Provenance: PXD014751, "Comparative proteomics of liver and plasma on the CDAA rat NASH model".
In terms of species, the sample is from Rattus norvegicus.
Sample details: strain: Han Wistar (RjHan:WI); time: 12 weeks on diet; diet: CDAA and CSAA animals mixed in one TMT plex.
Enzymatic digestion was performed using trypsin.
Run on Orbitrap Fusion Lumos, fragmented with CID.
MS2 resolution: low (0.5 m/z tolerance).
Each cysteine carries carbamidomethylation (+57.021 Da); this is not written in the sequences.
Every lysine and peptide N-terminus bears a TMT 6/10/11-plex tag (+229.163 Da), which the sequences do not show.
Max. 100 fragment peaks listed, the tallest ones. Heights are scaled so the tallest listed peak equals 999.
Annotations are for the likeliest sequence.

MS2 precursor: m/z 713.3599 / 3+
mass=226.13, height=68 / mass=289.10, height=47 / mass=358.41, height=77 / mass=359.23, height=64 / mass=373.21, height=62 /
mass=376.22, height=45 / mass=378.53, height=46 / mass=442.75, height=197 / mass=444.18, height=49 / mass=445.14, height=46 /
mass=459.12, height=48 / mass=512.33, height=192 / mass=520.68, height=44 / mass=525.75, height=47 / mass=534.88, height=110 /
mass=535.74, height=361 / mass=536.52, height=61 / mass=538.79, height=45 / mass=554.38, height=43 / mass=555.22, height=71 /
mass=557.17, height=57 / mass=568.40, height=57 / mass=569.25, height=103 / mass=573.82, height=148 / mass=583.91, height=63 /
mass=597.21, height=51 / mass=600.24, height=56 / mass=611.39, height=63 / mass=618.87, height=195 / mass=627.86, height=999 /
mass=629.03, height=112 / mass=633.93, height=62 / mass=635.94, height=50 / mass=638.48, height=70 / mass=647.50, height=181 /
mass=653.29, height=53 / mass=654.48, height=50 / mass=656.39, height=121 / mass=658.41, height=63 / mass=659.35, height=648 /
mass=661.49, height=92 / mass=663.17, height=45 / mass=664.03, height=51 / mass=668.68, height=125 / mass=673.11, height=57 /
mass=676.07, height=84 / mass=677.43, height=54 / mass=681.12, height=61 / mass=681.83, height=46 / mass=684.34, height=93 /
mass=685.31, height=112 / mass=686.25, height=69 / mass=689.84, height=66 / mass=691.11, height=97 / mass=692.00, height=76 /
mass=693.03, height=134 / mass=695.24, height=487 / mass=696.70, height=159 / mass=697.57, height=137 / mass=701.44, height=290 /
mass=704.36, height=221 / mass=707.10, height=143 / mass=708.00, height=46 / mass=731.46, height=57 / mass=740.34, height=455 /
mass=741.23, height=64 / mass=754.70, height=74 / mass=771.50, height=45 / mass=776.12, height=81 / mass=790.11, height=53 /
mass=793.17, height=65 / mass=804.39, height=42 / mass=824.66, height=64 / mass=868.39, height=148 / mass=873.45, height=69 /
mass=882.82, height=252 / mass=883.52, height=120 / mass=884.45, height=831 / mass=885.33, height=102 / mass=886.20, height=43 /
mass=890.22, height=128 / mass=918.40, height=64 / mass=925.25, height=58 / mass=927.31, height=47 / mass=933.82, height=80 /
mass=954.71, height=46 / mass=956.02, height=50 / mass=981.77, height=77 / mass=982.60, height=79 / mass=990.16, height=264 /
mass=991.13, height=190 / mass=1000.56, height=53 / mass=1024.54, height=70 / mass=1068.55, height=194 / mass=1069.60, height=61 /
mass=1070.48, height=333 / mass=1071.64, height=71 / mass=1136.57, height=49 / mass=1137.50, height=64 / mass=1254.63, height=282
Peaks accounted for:
ion	m/z
y6+	656.39
y7+	771.50
y10+	1070.48
y10++	535.74
y12+	1254.63
y12++	627.86
y14++	740.34
b3+	512.33
b4+	659.35
b6+	884.45
b6++	442.75
b8+	1068.55
b8++	534.88
b11++	684.34
b16++	933.82
y8-H2O+	868.39
b6+ isotope	885.33
b8+ isotope	1069.60
y10+ isotope	1071.64
Peptide matches: {"QPGFPQPSPSDDPSLSPR": "99%"}
Modified residues: only the fixed ones | Formula: C91[13C]4H145N24[15N]O31 | Calculated mass: 2137.0643 Da | Mass error: -3.0 ppm | Bonds covered: 7 of 17 | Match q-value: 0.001 | From protein: Protein phosphatase 1 regulatory subunit 14A (Ppp1r14a, Q99MC0) | Location: 121-138 | Neutral mass: 2137.058 Da